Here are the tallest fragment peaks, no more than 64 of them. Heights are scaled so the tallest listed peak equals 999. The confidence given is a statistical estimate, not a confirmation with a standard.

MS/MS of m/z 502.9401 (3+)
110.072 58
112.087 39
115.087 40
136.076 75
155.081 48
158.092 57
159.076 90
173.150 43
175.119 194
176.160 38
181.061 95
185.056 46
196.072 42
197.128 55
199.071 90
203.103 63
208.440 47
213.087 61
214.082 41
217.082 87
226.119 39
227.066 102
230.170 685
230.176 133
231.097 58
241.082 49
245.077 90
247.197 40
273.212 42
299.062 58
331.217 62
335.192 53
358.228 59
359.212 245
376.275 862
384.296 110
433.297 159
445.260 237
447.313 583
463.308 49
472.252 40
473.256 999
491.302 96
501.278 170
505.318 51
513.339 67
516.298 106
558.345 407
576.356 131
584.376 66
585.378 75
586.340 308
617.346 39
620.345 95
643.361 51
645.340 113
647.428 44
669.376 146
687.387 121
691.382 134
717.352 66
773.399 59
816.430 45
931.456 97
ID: [TMT6plex]-ENITEDEAK[TMT6plex]
Assignment confidence: 99%
Chemical formula: C58[13C]8H109N13[15N]2O24 | Theoretical neutral mass: 1505.7979 Da | Intensity explained: 65% | Bond coverage: 8 of 8 | Protein match: BRO1 domain-containing protein BROX (BROX, Q5VW32) | Location: 133-141 | Taxon: Homo sapiens | Observed mass: 1505.798 Da | Residues the ladder does not order: none
Explained peaks: int. TE-CO = 203.103, int. TE-H2O = 213.087, int. ED-CO = 217.082, int. ED-H2O = 227.066, intact tag = 230.170, int. TE = 231.097, int. ED = 245.077, a1 = 331.217, b1 = 359.212, y1 = 376.275, a2 = 445.260, y2 = 447.313, b2 = 473.256, a3 = 558.345, y3 = 576.356, b3 = 586.340, b4-H2O = 669.376, b4 = 687.387, y4 = 691.382, b5 = 816.430, b6 = 931.456
Probable co-eluting peptide: [TMT6plex]-QSAEQLEDK[TMT6plex], charge 3, m/z 502.61; its peaks: y2 = 491.302, b3 = 516.298, y3 = 620.345, b4 = 645.340, b5 = 773.399

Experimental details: Source species: Homo sapiens. Sample conditions: run type: fraction series; material: cells; fraction: 1. Cleavage enzyme: trypsin. Acquisition: HCD on Q Exactive HF.